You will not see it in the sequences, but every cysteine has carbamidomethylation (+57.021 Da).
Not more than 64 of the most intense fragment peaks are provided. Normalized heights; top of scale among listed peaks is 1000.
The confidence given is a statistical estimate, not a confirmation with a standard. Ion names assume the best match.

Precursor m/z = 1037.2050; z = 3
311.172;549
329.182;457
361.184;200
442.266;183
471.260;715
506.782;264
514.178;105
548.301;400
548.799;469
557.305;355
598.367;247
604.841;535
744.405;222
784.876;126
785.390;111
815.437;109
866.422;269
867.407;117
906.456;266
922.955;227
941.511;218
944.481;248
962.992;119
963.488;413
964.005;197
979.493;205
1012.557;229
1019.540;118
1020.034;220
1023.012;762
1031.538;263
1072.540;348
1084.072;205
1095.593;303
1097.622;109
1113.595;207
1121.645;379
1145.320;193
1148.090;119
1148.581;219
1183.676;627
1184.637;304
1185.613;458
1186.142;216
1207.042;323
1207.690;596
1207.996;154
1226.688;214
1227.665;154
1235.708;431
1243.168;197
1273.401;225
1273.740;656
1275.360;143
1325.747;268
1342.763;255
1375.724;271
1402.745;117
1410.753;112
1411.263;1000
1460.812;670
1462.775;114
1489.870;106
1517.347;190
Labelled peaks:
ion	m/z
y3	361.18
y7	744.41
y8	815.44
y9	944.48
y10	1072.54
y11	1185.61
b5	514.18
b18++	906.46
b19++	962.99
b20++	1019.54
b22++	1148.09
b28++	1410.75
p-NH3+++	1031.54
b20++ isotope	1020.03
Peptide: [Gln->pyro-Glu]-QDTGELLGAHIIGIHASDLIQEAAQAIADR
How sure: highly likely
Monoisotopic mass: 3108.5840 Da | Mass error: +3.0 ppm | Matched intensity: 15% | Bond coverage: 9 of 29 | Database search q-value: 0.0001 | From protein: Dihydrolipoyl dehydrogenase (lpdA, P72740) | Residues: 417-446 | Species: Synechocystis sp. | Precursor neutral mass: 3108.593 Da

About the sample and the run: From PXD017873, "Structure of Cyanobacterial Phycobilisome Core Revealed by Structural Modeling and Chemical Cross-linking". Sample source (organism): Synechocystis sp. PCC 6803 substr. GT-S. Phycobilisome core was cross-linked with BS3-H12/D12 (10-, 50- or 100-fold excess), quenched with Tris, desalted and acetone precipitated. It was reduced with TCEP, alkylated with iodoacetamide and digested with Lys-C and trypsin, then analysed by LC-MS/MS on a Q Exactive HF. Digested with trypsin. The mass spectrometer used for acquisition was Q Exactive HF.